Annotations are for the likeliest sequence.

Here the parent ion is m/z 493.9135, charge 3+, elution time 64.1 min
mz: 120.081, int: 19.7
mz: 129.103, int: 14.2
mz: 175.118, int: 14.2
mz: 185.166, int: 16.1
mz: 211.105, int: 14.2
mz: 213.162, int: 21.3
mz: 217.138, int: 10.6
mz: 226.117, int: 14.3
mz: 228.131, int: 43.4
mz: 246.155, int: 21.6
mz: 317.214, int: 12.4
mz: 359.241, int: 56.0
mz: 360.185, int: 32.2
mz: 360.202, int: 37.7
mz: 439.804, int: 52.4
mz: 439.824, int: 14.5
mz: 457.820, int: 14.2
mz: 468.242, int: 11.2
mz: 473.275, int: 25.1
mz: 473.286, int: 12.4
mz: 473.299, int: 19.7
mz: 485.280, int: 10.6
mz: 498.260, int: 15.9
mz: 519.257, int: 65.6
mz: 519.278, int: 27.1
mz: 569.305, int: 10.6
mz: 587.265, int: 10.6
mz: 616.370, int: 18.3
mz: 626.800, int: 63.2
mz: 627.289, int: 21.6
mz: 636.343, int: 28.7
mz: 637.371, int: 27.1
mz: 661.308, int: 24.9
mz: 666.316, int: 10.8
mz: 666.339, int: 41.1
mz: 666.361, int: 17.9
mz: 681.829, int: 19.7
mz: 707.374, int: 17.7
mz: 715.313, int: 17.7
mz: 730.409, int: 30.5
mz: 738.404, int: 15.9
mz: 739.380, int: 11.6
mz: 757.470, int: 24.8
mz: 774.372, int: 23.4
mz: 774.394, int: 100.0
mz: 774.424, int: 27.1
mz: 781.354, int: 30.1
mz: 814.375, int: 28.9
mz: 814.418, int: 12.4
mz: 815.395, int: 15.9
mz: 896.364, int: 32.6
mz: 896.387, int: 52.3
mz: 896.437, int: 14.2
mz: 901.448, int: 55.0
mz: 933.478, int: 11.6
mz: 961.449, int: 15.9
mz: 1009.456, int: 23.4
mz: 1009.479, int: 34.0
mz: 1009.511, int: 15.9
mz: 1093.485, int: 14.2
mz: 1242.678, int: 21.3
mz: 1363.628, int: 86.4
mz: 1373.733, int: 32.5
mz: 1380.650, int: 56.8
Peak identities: y11-NH3 1363.628, y10++ 626.800, y11 1380.650, y3 359.241, y7 896.387, b2 228.131, y5 666.339, y8 1009.479, y6 781.354, b7 814.375, y4 519.278, y2 246.155, immonium F 120.081, y11-H2O++ 681.829, b8 961.449, y1 175.118, b2-NH3 211.105
Peptide candidates: {"VQDKIDDFC[Carbamidomethyl]LAR": "99%"}
Monoisotopic mass: 1478.7188 Da
Error: -0.1 ppm
Intensity explained: 36%
Source protein: Programmed cell death 6-interacting protein (D915_006038, A0A4E0RX62)
Protein positions: 619-630
Observed mass: 1478.719 Da

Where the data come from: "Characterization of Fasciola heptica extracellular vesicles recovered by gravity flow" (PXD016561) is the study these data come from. Taxonomy: Fasciola hepatica. The sample: material: extracellular vesicles from excretory-secretory products; time: adult stage, 5 h culture; extract: gravity flow dialysis isolation. enzyme=trypsin.